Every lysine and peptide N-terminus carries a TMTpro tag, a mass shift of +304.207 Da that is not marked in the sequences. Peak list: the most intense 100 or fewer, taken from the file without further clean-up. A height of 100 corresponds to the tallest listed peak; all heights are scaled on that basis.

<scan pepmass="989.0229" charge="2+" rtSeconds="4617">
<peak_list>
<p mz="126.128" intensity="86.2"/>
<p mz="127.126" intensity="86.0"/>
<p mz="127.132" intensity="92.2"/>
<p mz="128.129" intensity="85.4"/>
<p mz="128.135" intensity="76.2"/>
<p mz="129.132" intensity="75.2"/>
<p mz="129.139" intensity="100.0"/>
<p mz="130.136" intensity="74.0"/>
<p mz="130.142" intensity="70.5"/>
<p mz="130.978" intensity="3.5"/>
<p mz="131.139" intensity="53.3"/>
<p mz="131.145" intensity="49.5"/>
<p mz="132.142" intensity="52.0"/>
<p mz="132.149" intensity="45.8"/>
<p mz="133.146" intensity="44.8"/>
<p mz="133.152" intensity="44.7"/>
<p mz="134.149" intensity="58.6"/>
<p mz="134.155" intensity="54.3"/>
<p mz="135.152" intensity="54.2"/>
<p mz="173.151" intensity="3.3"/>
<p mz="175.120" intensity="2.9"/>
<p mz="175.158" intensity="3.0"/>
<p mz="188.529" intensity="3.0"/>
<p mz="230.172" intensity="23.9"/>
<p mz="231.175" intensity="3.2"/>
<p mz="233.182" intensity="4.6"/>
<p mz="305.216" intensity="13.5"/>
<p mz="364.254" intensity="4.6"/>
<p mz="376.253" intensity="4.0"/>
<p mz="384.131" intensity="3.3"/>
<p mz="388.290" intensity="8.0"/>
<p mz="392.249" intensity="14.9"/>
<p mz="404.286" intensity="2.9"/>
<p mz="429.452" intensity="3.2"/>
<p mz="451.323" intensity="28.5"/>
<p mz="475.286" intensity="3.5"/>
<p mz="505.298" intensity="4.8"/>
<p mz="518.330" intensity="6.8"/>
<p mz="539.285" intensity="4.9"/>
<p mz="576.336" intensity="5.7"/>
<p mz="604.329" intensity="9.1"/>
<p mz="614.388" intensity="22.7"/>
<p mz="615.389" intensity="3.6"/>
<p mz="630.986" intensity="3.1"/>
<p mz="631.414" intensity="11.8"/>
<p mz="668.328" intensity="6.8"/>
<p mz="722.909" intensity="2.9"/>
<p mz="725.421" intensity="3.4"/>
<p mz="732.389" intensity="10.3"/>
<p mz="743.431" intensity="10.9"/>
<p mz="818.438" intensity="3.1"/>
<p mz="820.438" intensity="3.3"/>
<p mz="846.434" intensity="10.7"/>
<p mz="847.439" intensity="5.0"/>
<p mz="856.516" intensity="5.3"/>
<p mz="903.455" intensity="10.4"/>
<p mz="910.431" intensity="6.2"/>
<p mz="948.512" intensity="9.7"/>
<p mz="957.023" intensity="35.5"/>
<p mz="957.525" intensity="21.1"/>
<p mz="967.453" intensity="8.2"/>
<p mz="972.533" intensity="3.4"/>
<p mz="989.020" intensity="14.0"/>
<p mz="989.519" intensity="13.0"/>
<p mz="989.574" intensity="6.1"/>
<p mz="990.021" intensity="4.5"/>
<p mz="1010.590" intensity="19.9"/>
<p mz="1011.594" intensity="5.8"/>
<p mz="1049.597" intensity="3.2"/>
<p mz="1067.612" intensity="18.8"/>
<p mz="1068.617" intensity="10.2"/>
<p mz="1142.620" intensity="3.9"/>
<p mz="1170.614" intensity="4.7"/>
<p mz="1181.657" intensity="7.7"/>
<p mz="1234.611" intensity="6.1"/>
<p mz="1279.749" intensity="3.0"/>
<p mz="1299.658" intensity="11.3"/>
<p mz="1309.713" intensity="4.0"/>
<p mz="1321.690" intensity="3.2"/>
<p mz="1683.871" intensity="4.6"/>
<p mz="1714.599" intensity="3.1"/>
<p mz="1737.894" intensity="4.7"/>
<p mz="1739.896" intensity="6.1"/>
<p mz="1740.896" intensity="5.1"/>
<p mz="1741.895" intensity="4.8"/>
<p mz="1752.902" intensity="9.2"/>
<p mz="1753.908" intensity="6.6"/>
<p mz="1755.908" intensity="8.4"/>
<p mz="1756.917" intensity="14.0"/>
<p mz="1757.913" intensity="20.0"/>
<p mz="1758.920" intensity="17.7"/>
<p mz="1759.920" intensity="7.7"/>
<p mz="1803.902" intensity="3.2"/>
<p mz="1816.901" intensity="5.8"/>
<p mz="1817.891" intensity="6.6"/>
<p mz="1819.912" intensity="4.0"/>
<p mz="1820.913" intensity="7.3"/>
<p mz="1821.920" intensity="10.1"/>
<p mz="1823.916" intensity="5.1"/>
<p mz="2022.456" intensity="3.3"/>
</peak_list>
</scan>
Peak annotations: y1 451.323 | y2 614.388 | y3 743.431 | y4 856.516 | y6 1010.590 | y7 1067.612 | y8 1181.657 | y9 1309.713 | b1 392.249 | b2 539.285 | b3 668.328 | b5 910.431 | b6 967.453 | b9 1234.611 | y3-H2O 725.421 | y7-H2O 1049.597 | b2-CH4SO 475.286 | b3-CH4SO 604.329 | b4-CH4SO 732.389 | b5-CH4SO 846.434 | b6-CH4SO 903.455 | b9-CH4SO 1170.614 | b10-CH4SO 1299.658 | a1 364.254 | precursor-CH4SO²⁺ 957.023 | precursor²⁺ 989.020 | tag ion 305.216 | reporter 126.128 | reporter 127.126 | reporter 127.132 | reporter 128.129 | reporter 128.135 | reporter 129.132 | reporter 129.139 | reporter 130.136 | reporter 130.142 | reporter 131.139 | reporter 131.145 | reporter 132.142 | reporter 132.149 | reporter 133.146 | reporter 133.152 | reporter 134.149 | reporter 134.155 | reporter 135.152 | y2+i 615.389 | b5-CH4SO+i 847.439 | precursor-CH4SO²⁺+i 957.525 | precursor²⁺+i 989.519 | precursor²⁺+2i 990.021 | y6+i 1011.594 | y7+i 1068.617
Proposed sequence: SM[Oxidation]EQNGPGLEYK
Est. probability: 99%
Chemical formula: C73[13C]14H139N17[15N]4O28S
Precursor mass error: +7.2 ppm
Share of listed intensity explained: 84%
Bond coverage: 10 of 11
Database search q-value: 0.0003
Protein match: Neural cell adhesion molecule L1-like protein (Chl1, P70232)
Measured neutral mass: 1976.031 Da

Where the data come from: The sample derives from Mus musculus. Conditions of this sample: run type: fraction series; material: cerebellum; fraction: 64. Protein digestion was performed with trypsin. Fragmentation by HCD; spectra measured on Orbitrap Exploris 480.